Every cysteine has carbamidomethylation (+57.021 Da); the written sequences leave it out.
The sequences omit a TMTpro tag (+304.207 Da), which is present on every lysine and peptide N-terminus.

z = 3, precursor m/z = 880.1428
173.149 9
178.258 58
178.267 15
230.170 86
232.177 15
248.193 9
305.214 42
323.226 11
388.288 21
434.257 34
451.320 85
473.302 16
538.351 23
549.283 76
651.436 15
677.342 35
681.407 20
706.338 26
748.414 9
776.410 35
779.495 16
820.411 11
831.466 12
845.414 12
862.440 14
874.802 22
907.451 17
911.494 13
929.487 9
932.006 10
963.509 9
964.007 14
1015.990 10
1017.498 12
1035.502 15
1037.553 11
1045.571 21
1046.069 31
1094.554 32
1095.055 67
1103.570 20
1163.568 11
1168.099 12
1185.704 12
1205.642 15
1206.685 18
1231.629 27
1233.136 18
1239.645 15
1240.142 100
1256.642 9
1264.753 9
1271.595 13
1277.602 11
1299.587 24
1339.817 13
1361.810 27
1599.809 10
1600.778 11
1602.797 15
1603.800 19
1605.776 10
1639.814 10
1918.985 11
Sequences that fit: {"EDQVMQQNPPKFDK and a sodium ion in place of a proton (+21.982 Da), position not fixed by the fragments": "fairly confident"}
Precursor neutral mass: 2637.407 Da
Peaks accounted for: 305.214 intact tag, 434.257 b1, 451.320 y1, 549.283 b2, 677.342 b3, 681.407 y6++, 748.414 a4, 776.410 b4, 907.451 b5, 911.494 int. PPKFD(+21.98), 932.006 y10++, 1017.498 b6-H2O, 1035.502 b6, 1045.571 y12++, 1046.069 y12++ M+1, 1094.554 b13++, 1095.055 b13++ M+1, 1163.568 b7, 1264.753 y5, 1277.602 b8, 1361.810 y6

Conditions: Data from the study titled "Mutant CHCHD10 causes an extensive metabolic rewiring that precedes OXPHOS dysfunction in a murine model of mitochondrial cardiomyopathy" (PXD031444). Derived from Mus musculus. Sample details: material: heart. Protease used: trypsin. Run on Orbitrap Fusion Lumos, fragmented with HCD.